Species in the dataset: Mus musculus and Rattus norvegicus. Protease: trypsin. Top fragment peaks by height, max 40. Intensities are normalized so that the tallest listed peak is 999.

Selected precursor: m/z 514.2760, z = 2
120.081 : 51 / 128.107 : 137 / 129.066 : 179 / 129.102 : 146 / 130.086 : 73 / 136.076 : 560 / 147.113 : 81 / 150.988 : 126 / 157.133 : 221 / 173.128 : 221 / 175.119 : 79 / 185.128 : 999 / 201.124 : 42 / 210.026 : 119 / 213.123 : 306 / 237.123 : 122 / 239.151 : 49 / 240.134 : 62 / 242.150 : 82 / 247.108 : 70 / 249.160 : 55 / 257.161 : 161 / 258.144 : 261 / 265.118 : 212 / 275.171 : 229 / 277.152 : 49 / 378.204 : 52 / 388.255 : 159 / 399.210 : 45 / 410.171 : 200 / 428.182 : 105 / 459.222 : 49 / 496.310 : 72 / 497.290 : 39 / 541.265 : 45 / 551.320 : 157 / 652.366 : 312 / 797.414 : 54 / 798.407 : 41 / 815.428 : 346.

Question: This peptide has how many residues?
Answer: Number of residues: 8.

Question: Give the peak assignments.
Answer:
147.113  y1
275.171  y2
388.255  y3
551.320  y4
185.128  b2
129.102  y1-H2O
130.086  y1-NH3
257.161  y2-H2O
258.144  y2-NH3
459.222  b4-H2O
157.133  a2
242.150  int. LQ
249.160  int. IY-CO
277.152  int. IY
136.076  immonium Y

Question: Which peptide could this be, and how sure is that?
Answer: AIYEYLQK (confident)

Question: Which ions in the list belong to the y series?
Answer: y1, y2, y3 and y4.

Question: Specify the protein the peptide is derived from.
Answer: Spectrin repeat containing nuclear envelope protein 1 (Syne1, A0ABK0LEP2, Rattus norvegicus), residues 6948 to 6955 (shared; other genes: 1).

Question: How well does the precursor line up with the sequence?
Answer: Calculation gives m/z 514.2766, hence an error of -1.1 ppm.

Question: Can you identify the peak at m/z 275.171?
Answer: It is y2 at m/z 275.171: the last 2 residues (QK), charge 1+.